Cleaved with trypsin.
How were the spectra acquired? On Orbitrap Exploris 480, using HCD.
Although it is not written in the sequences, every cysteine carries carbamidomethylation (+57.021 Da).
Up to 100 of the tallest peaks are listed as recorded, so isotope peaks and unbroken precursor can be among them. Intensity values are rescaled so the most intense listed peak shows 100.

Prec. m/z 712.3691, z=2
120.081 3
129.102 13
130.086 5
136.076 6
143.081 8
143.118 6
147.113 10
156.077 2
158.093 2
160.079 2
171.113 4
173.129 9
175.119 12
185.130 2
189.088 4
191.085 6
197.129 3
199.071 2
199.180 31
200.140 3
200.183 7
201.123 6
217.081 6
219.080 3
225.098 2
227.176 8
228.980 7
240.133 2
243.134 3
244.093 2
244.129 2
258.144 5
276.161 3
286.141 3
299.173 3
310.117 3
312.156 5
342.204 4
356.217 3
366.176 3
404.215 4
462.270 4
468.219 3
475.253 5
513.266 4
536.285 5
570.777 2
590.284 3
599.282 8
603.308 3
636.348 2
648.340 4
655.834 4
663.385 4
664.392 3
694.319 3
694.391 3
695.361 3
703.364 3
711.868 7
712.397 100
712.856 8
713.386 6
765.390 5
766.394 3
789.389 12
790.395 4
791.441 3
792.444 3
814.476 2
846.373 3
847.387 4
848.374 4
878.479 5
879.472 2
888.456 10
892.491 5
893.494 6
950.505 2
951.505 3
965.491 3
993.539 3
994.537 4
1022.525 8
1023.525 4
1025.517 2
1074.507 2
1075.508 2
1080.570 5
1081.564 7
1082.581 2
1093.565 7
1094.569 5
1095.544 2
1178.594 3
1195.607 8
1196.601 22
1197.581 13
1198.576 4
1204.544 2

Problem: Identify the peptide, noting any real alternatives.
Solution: LLGDHVWQAGAEK (0.99)

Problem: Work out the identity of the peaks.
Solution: 199.180 is a2, 129.102 is y1-H2O, 1197.581 is y11, 789.389 is y7, 888.456 is y8, 147.113 is y1, 227.176 is b2, 599.282 is y11++, 200.183 is a2 13C, 130.086 is y1-NH3, 475.253 is y5, 258.144 is y2-H2O, 536.285 is b5, 790.395 is y7 13C, 513.266 is y9++, 655.834 is y12++, 404.215 is y4, 1198.576 is y11 13C, 703.364 is precursor-H2O++, 310.117 is GDH internal, 590.284 is y11-H2O++, 276.161 is y2, 603.308 is y6, 286.141 is LGD internal, 1025.517 is y9, 570.777 is y10++

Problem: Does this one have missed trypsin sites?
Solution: Zero missed sites.

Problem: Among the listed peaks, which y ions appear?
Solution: y1, y2, y4, y5, y6, y7, y8, y9, y10, y11 and y12.

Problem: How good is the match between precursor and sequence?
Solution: The error is -1.3 ppm, given a calculated m/z of 712.3701.